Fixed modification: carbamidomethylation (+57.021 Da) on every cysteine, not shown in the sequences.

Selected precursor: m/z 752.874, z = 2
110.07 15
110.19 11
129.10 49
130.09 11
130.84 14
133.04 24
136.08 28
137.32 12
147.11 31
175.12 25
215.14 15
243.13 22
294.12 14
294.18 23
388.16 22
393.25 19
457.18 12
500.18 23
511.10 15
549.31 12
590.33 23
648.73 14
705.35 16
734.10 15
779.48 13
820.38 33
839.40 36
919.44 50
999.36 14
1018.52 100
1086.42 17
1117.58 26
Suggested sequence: LNCVVVDDSSIQR
Assignment confidence: very strong, 99%
Modifications: only the fixed ones | Calculated monoisotopic mass: 1503.7351 Da | Intensity explained: 42% | Bonds covered: 7 of 12 | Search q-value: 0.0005 | Measured neutral mass: 1503.733 Da | Residues whose order the peaks leave open: L1-C3, S9-Q12
Identified fragments:
175.12	y1
590.33	y5
705.35	y6
820.38	y7
919.44	y8
1018.52	y9
1117.58	y10
388.16	b3
133.04	imm C(cam)

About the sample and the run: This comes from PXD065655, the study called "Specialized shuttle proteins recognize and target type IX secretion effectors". This sample is of Flavobacterium johnsoniae origin. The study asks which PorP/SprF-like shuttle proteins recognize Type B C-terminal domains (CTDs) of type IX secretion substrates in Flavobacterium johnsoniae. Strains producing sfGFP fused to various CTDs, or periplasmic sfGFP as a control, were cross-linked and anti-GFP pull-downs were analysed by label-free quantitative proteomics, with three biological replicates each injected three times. Recorded for this sample: strain: CJ1827 (streptomycin-resistant derivative of ATCC 17061); material: cell lysate; medium: Casitone Yeast Extract (CYE); extract: anti-GFP co-immunoprecipitation after DSSO cross-linking. Digestion of the proteins employed trypsin. Note that the instrument was Q Exactive Plus. Multiply charged fragments may be listed at their singly charged m/z, since the data were charge-deconvoluted.